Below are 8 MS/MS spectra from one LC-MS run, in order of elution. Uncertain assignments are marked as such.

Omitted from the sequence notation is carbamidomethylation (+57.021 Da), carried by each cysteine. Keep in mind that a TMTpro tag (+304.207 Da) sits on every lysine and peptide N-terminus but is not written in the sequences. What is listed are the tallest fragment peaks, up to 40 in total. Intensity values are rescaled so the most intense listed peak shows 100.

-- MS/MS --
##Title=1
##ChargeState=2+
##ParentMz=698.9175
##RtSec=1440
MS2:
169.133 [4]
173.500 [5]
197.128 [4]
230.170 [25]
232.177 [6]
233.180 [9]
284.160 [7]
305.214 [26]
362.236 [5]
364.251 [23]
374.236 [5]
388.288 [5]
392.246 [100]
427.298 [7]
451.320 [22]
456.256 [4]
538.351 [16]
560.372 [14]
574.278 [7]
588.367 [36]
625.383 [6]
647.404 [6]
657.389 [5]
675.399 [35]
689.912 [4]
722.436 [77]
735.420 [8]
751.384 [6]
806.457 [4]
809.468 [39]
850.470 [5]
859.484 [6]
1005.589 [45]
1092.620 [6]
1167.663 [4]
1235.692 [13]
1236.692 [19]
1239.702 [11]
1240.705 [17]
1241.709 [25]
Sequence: SPSVPSSK
Estimated confidence: 0.25
Could also be: SPSVSPSK, 0.15
These differ by one swap of neighbours.
Ion assignments for the leading candidate: 451.320 -> y1+, 538.351 -> y2+, 625.383 -> y3+, 722.436 -> y4+, 1005.589 -> y7+, 392.246 -> b1+, 675.399 -> b4+, 859.484 -> b6+, 657.389 -> b4-H2O+, 364.251 -> a1+, 647.404 -> a4+, 689.912 -> precursor-H2O++, 169.133 -> int(VP-CO), 197.128 -> int(VP), 284.160 -> int(PSV), 305.214 -> whole tag

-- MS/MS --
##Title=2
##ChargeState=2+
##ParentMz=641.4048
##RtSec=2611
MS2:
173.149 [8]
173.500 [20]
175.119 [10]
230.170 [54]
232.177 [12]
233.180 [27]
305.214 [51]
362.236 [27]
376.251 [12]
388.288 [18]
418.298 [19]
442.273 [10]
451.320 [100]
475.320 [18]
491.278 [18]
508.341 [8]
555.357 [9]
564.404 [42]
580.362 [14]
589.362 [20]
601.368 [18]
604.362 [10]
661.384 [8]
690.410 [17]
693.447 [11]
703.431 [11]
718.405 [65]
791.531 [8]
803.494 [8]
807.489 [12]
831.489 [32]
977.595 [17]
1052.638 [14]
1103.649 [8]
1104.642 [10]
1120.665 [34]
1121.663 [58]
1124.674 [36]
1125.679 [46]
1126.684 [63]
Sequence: ADLGGLK
Estimated confidence: 0.85
Could also be: nothing close
Cleavages seen: 6 of 6
Source protein: Keratin 81 (Krt83, Q6IG08)
Ion assignments: 451.320 -> y1+, 564.404 -> y2+, 791.531 -> y5+, 376.251 -> b1+, 491.278 -> b2+, 604.362 -> b3+, 661.384 -> b4+, 718.405 -> b5+, 831.489 -> b6+, 690.410 -> a5+, 803.494 -> a6+, 305.214 -> whole tag

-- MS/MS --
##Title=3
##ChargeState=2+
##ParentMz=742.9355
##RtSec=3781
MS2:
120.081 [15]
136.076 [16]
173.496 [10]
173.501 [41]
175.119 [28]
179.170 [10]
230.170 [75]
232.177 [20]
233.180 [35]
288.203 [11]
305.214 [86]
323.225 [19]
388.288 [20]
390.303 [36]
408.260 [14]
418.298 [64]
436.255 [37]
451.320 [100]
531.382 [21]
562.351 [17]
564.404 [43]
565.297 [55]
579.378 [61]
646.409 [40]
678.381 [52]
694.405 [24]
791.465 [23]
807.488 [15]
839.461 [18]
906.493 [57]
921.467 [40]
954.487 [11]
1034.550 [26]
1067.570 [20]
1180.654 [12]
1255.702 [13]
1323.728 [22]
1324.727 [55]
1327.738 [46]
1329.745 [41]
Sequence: MELLDQK
Estimated confidence: 0.65
Could also be: LMEIDQK, 0.25
The fragments do not clearly separate these candidates.
Ion assignments for the leading candidate: 451.320 -> y1+, 579.378 -> y2+, 694.405 -> y3+, 807.488 -> y4+, 436.255 -> b1+, 565.297 -> b2+, 678.381 -> b3+, 791.465 -> b4+, 906.493 -> b5+, 1034.550 -> b6+, 562.351 -> y2-NH3+, 408.260 -> a1+, 305.214 -> whole tag

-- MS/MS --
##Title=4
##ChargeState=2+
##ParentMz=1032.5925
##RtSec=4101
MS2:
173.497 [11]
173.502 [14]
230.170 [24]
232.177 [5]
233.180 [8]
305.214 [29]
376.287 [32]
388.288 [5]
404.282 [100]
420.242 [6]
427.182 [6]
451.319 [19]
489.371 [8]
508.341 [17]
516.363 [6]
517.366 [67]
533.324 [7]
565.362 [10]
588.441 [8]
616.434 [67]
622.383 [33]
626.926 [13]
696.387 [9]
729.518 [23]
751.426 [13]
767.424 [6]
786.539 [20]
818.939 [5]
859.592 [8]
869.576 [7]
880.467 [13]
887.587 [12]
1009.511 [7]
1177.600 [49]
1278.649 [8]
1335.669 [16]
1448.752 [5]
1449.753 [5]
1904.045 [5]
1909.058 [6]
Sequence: VIVLGTPAEEEGGGK
Estimated confidence: 0.99
Could also be: nothing close
Cleavages seen: 13 of 14
Source protein: Xaa-Arg dipeptidase (Pm20d2, D4AAB5)
Ion assignments: 451.319 -> y1+, 508.341 -> y2+, 565.362 -> y3+, 622.383 -> y4+, 751.426 -> y5+, 880.467 -> y6+, 1009.511 -> y7+, 1177.600 -> y9+, 1278.649 -> y10+, 1335.669 -> y11+, 1448.752 -> y12+, 404.282 -> b1+, 517.366 -> b2+, 616.434 -> b3+, 729.518 -> b4+, 786.539 -> b5+, 887.587 -> b6+, 869.576 -> b6-H2O+, 376.287 -> a1+, 489.371 -> a2+, 588.441 -> a3+, 859.592 -> a6+, 427.182 -> int(PAEE), 305.214 -> whole tag, 1449.753 -> y12+ M+1

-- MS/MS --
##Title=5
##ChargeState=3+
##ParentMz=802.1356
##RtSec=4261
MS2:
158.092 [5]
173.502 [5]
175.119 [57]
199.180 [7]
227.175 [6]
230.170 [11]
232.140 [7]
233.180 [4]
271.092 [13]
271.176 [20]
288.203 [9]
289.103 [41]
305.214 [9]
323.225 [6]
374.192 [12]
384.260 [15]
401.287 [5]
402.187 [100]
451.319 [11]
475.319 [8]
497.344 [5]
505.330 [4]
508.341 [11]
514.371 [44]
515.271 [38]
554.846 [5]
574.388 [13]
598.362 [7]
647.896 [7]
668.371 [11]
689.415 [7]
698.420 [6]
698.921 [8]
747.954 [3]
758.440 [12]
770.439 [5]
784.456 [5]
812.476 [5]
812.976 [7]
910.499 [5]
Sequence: KLEESVTVEICGK
Estimated confidence: 0.90
Could also be: nothing close
Cleavages seen: 9 of 12
Ion assignments: 451.319 -> y1+, 508.341 -> y2+, 668.371 -> y3+, 910.499 -> y5+, 554.846 -> b4++, 598.362 -> b5++, 647.896 -> b6++, 698.420 -> b7++, 747.954 -> b8++, 812.476 -> b9++, 689.415 -> b7-H2O++, 305.214 -> whole tag, 698.921 -> b7++ M+1, 812.976 -> b9++ M+1

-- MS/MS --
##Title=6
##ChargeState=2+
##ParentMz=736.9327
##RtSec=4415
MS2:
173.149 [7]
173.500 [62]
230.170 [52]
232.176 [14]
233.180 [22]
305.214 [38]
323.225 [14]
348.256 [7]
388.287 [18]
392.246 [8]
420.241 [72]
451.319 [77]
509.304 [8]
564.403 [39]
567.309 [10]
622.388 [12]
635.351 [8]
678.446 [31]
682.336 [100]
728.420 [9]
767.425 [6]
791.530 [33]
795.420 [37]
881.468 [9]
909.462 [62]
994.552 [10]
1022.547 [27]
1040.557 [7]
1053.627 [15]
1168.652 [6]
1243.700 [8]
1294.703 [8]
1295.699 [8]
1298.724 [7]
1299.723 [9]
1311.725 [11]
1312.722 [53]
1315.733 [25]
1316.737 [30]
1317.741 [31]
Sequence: DFVENLK
Estimated confidence: 0.65
Could also be: nothing close
Ion assignments: 451.319 -> y1+, 564.403 -> y2+, 678.446 -> y3+, 1053.627 -> y6+, 420.241 -> b1+, 567.309 -> b2+, 795.420 -> b4+, 909.462 -> b5+, 1022.547 -> b6+, 392.246 -> a1+, 767.425 -> a4+, 881.468 -> a5+, 994.552 -> a6+, 728.420 -> precursor-NH3++, 305.214 -> whole tag

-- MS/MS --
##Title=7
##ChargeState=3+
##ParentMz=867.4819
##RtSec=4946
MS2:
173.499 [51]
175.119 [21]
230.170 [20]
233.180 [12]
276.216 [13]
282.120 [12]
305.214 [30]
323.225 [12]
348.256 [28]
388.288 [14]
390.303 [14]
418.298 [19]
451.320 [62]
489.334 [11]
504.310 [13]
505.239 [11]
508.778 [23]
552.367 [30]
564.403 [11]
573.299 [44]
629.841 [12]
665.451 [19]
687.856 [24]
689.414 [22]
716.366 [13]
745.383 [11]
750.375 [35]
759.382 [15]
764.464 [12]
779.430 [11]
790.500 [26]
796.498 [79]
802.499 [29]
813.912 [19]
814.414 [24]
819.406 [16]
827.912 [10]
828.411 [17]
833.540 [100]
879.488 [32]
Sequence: AQFLDHEIDGSHLPALTK
Estimated confidence: 0.99
Could also be: nothing close
Cleavages seen: 12 of 17
Source protein: SH3 and multiple ankyrin repeat domains protein 1 (Shank1, Q9WV48)
Ion assignments: 451.320 -> y1+, 552.367 -> y2+, 665.451 -> y3+, 833.540 -> y5+, 504.310 -> b2+, 764.464 -> b4+, 879.488 -> b5+, 508.778 -> b6++, 573.299 -> b7++, 629.841 -> b8++, 759.382 -> b11++, 827.912 -> b12++, 750.375 -> b11-H2O++, 348.256 -> a1+, 282.120 -> int(GSH), 305.214 -> whole tag, 828.411 -> b12++ M+1

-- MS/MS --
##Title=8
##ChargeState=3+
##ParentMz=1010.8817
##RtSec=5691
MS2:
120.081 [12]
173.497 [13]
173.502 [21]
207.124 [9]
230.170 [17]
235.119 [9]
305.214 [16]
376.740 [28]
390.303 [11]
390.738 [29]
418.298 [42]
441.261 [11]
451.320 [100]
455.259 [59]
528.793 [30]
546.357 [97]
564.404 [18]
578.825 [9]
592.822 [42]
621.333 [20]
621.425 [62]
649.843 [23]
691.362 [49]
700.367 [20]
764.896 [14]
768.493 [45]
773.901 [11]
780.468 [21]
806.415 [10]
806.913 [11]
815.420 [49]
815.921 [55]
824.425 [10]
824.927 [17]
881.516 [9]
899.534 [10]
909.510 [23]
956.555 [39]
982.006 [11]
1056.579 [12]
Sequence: LQPHEFQGGTFTISNLGMFGIK
Estimated confidence: 0.99
Could also be: nothing close
Cleavages seen: 17 of 21
Source protein: Dihydrolipoyllysine-residue acetyltransferase component of pyruvate dehydrogenase complex, mitochondrial (Dlat, P08461)
Ion assignments: 451.320 -> y1+, 564.404 -> y2+, 621.425 -> y3+, 768.493 -> y4+, 899.534 -> y5+, 956.555 -> y6+, 418.298 -> b1+, 546.357 -> b2+, 780.468 -> b4+, 390.738 -> b4++, 909.510 -> b5+, 455.259 -> b5++, 1056.579 -> b6+, 528.793 -> b6++, 592.822 -> b7++, 621.333 -> b8++, 649.843 -> b9++, 700.367 -> b10++, 773.901 -> b11++, 824.425 -> b12++, 691.362 -> b10-H2O++, 764.896 -> b11-H2O++, 815.420 -> b12-H2O++, 390.303 -> a1+, 881.516 -> a5+, 207.124 -> int(PH-CO), 235.119 -> int(PH), 120.081 -> Imm-F, 305.214 -> whole tag, 815.921 -> b12-H2O++ M+1, 824.927 -> b12++ M+1

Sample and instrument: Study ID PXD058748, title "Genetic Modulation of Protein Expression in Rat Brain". The specimen is from Rattus norvegicus. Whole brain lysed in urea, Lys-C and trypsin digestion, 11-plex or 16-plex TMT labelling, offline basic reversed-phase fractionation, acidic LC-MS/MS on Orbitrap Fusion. Proteins were cut into peptides with trypsin. Tandem mass spectra were obtained on Orbitrap Fusion by means of HCD fragmentation.